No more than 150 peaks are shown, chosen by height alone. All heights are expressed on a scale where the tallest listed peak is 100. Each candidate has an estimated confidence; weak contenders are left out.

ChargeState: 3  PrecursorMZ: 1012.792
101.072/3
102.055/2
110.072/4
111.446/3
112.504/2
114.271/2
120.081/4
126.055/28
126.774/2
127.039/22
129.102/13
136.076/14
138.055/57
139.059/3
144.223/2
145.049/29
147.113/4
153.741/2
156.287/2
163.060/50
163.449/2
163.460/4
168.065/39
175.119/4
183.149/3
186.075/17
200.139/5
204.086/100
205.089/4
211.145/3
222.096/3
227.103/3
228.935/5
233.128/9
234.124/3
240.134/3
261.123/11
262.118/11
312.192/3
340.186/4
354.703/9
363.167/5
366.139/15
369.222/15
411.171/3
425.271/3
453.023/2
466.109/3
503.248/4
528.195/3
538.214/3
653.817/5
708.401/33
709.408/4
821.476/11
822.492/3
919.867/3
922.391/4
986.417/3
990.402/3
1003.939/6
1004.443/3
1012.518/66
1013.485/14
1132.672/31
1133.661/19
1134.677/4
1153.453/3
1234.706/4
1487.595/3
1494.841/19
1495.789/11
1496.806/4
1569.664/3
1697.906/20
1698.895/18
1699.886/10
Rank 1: N(+1540.53)FTPTILPELPPR picked at isotope +1
Est. probability: 90%
Calculated monoisotopic mass: 3034.3527 Da; Intensity explained: 53%; Cleavages seen: 6 of 12; Observed mass: 3035.354 Da (M+1 peak)
Peak identities:
102.06	imm. E
120.08	imm. F
138.06	HexNAc fragment
139.06	HexNAc fragment M+1
168.07	HexNAc-2H2O
175.12	y1+
183.15	int LP-CO
186.08	HexNAc-H2O
204.09	HexNAc
205.09	HexNAc M+1
211.15	int LP
227.10	int PE
234.12	a2+
262.12	b2+
312.19	int PTI
340.19	int LPE
354.70	y6++
363.17	b3+
366.14	HexHexNAc
369.22	y3+
425.27	int PTIL
528.20	Hex2HexNAc
708.40	y6+
709.41	y6+ M+1
821.48	y7+
1132.67	y10+
1494.84	Y0+
1697.91	Y1+
1698.90	Y1+ M+1
1699.89	Y1+ M+2

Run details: Sample from Sus scrofa domesticus. Recorded for this sample: strain: primary endometrial cells; material: extracellular vesicles from cell culture medium; medium: DMEM without fetal bovine serum. For digestion, trypsin was used. Spectrometer: Q Exactive.